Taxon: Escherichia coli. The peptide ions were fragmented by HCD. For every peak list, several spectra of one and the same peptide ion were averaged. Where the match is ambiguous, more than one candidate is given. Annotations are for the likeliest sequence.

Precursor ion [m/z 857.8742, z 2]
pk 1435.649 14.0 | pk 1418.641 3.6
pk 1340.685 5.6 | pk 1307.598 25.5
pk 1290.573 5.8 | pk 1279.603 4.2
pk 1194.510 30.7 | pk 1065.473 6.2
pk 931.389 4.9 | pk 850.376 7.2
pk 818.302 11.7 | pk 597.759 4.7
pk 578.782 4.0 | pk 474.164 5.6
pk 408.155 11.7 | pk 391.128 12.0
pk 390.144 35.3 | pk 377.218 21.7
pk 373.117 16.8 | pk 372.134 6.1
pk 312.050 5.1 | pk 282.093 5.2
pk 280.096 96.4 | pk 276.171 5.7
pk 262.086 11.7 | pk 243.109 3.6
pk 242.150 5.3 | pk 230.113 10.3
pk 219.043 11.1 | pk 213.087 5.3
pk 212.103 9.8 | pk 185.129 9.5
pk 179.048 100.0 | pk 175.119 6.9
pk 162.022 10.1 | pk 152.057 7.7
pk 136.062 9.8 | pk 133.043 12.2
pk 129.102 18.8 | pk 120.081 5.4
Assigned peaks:
- 179.048: y1 +C[Carbamidomethyl]
- 280.096: y2 +T
- 408.155: y3 +Q
- 276.171: b2 +KF
- 377.218: b3 +T
- 850.376: b7
- 1065.473: b9 +TN
- 1194.510: b10 +E
- 597.759: b10 2+
- 1307.598: b11 +I
- 1435.649: b12 +Q
- 262.086: y2-H2O
- 390.144: y3-H2O
- 391.128: y3-NH3
- 1290.573: b11-NH3
- 1279.603: a11
- 212.103: internal QT-H2O
- 230.113: internal QT
- 242.150: internal IQ
- 474.164: internal PTC[Carbamidomethyl]D
- 120.081: F immonium
- 133.043: C(cam) immonium
Assignment: KFTPTC[Carbamidomethyl]DTNEIQTC[Carbamidomethyl], 99%
Molecular formula: C70H111N19O27S2; Calculated mass: 1713.7338 Da; Explained intensity: 75%; Cleavages seen: 8 of 13; Organism: Escherichia coli; Order taken from the database: K1-F2, P4-D7, T8-N9